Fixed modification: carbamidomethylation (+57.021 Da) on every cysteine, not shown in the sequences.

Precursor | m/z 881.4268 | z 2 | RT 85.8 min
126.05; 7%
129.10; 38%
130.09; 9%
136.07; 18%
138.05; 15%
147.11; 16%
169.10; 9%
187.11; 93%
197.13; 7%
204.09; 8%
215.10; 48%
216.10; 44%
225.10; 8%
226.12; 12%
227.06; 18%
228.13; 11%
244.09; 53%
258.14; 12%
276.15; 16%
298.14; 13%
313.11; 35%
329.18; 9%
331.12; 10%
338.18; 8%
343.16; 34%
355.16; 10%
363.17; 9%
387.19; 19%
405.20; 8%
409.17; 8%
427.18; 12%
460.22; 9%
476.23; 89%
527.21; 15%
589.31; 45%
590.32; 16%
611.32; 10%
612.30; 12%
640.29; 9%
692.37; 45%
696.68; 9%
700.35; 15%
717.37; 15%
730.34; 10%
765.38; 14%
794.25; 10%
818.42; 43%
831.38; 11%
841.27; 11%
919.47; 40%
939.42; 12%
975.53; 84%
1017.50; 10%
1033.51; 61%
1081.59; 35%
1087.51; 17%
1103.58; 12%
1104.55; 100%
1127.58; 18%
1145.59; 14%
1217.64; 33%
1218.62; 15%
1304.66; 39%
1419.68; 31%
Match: DVQDSLANTTQIAEEK - very high, 99%
Mods: none | Chemical formula: C72H120N20O31 | Calculated mass: 1760.8428 Da | Bond coverage: 14 of 15 | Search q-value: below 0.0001 | Taxon: Mytilus edulis | Observed mass: 1760.839 Da
Peak labels: 1104.55 is y(10); 187.11 is a(2); 476.23 is y(4); 1033.51 is y(9); 244.09 is QD internal; 215.10 is b(2); 589.31 is y(5); 216.10 is NT internal; 818.42 is y(7); 919.47 is y(8); 1304.66 is y(12); 129.10 is y(1)-H2O; 313.11 is QDS-H2O internal; 343.16 is b(3); 1217.64 is y(11); 1419.68 is y(13); 387.19 is y(3)-H2O; 1087.51 is y(10)-NH3; 276.15 is y(2); 147.11 is y(1); 717.37 is y(6); 700.35 is y(6)-NH3; 527.21 is b(5)-H2O; 258.14 is y(2)-H2O; 228.13 is VQ internal; 331.12 is QDS internal; 130.09 is y(1)-NH3; 640.29 is b(6)-H2O; 405.20 is y(3)

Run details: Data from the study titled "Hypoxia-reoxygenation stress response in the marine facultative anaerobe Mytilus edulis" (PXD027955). The sample was sourced from Mytilus edulis. Experimental condition: material: digestive gland mitochondria; extract: phosphoprotein enrichment; treatment: normoxic control. Digestion of the proteins employed trypsin. Analysis was carried out on Q Exactive.